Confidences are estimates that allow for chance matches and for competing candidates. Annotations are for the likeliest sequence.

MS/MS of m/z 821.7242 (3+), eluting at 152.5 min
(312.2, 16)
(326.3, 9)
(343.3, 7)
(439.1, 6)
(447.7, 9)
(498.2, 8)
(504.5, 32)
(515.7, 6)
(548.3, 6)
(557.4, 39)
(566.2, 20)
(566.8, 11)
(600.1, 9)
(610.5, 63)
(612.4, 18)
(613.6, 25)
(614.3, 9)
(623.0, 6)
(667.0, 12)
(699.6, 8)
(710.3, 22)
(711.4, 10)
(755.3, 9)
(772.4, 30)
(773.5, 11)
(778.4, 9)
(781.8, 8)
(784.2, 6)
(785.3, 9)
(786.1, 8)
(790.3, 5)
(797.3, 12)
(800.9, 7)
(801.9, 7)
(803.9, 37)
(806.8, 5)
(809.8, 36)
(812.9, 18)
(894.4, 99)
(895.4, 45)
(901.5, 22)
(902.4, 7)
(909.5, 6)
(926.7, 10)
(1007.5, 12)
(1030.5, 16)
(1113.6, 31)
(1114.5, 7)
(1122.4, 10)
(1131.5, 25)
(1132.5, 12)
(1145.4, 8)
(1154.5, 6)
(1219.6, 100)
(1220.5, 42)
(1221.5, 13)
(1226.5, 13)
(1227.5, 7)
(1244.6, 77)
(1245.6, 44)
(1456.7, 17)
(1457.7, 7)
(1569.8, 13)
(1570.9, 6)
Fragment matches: y2 +HR = 312.2 | y4 +AD = 498.2 | y6 +PD = 710.3 | y7 +S = 797.3 | y8 +P = 894.4 | y8 2+ = 447.7 | y9 +L = 1007.5 | y9 2+ = 504.5 | y10 +D = 1122.4 | y11 +P = 1219.6 | y11 2+ = 610.5 | y12 2+ +L = 667.0 | y14 2+ +ET = 781.8 | y16 2+ +C[+57.0215]E = 926.7 | b1 +[+229.1629]-I = 343.3 | b4 +GPD = 612.4 | b5 +C[+57.0215] = 772.4 | b6 +E = 901.5 | b7 +E = 1030.5 | b8 +T = 1131.5 | b9 +L = 1244.6 | b9 2+ = 623.0 | b11 +PD = 1456.7 | b12 +L = 1569.8 | b12 2+ = 785.3 | b19 2+ = 1145.4 | b8-H2O = 1113.6 | b9-H2O = 1226.5 | y6 iso1 = 711.4 | b5 iso1 = 773.5 | y8 iso1 = 895.4 | b6 iso1 = 902.4 | b8-H2O iso1 = 1114.5 | b8 iso1 = 1132.5 | y11 iso1 = 1220.5 | b9-H2O iso1 = 1227.5 | b9 iso1 = 1245.6 | b11 iso1 = 1457.7 | b12 iso1 = 1570.9
Proposed sequence: [+229.1629]-IGPDC[+57.0215]EETLPDLPSPDADHR
Confidence: confident, 99%
PTMs: a TMT 6/10/11-plex tag on the N-terminus and carbamidomethylation on C5
Chemical formula: C101[13C]4H164N27[15N]O38S
Precursor mass error: -3.2 ppm
Intensity explained: 74%
Cleavages seen: 15 of 19
Species: Rattus norvegicus
Residues whose order the peaks leave open: G2-D4, P15-D16, A17-D18

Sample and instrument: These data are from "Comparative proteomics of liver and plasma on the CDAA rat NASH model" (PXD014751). The sample material stems from Rattus norvegicus. Recorded for this sample: strain: Han Wistar (RjHan:WI); time: 12 weeks on diet; diet: CDAA and CSAA animals mixed in one TMT plex. Protein digestion was performed with trypsin. Which instrument and fragmentation? Orbitrap Fusion Lumos and CID. Fragment m/z values are accurate only to about 0.5.